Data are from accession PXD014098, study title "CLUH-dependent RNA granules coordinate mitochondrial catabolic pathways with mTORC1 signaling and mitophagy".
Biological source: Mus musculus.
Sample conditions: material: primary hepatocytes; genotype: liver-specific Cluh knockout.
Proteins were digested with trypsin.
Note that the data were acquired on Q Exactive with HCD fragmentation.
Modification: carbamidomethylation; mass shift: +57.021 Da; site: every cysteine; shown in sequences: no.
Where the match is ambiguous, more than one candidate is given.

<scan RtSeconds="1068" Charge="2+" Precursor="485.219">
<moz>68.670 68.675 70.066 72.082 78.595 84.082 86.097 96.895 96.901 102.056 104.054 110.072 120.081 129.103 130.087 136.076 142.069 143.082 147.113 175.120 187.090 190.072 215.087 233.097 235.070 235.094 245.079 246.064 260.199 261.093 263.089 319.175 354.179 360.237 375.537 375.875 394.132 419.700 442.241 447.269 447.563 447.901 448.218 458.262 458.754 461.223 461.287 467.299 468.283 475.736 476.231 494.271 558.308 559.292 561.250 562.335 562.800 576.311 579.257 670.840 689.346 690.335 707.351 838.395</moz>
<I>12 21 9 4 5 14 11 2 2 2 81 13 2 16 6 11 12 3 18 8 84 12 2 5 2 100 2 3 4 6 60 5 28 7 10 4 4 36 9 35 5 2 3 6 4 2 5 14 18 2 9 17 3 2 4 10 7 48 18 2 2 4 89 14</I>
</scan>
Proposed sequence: MMMQ[Deamidated]SGRK
Estimated confidence: very strong, 99%
Could also be: none found
PTMs: deamidation on Q4; Theoretical neutral mass: 968.4242 Da; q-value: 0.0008; Measured neutral mass: 968.423 Da; Order taken from the database: G6-R7
Fragment ions: 84.082: imm. K-NH3, 104.054: imm. M, 129.103: y1-H2O, 130.087: y1-NH3, 147.113: y1, 233.097: int MQ[Deamidated]-CO, 235.094: a2, 245.079: b2-H2O, 261.093: int MQ[Deamidated], 263.089: b2, 354.179: y6²⁺, 360.237: y3, 394.132: b3, 419.700: y7²⁺, 447.269: y4, 576.311: y5, 689.346: y6-H2O, 707.351: y6, 838.395: y7